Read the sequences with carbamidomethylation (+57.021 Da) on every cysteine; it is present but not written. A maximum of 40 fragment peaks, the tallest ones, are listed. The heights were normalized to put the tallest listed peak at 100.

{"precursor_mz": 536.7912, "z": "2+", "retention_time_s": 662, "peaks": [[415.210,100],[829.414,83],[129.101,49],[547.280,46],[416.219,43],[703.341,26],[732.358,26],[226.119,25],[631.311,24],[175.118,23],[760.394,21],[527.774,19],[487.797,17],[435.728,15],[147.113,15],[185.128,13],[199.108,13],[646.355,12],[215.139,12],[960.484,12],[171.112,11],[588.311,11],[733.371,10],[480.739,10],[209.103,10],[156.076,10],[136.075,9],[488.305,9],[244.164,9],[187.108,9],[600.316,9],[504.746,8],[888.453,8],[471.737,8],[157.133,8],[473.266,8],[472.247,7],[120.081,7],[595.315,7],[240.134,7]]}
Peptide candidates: {"LAQNVGASNAK": 0.99}
Intensity explained: 26%
Cleavages seen: 5 of 10
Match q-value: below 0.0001
Protein: Defective in cullin neddylation protein 1 (dcn-1, Q9U3C8)
Measured neutral mass: 1071.568 Da
Order not shown by the fragments: L1-A2, G6-A10
Peak identities:
- 129.10: y1-H2O
- 147.11: y1
- 157.13: a2
- 185.13: b2
- 435.73: y9-H2O^2+
- 471.74: y10-NH3^2+
- 472.25: y5-H2O
- 547.28: y6
- 646.36: y7
- 760.39: y8
- 888.45: y9

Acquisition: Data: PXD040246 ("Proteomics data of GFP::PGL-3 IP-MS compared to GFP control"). Organism: Caenorhabditis elegans. The sample: material: embryos; treatment: heat stress (26 °C); extract: GFP-Trap immunoprecipitation. The digestion used trypsin. Instrument: Orbitrap Exploris 480 (fragmentation by HCD).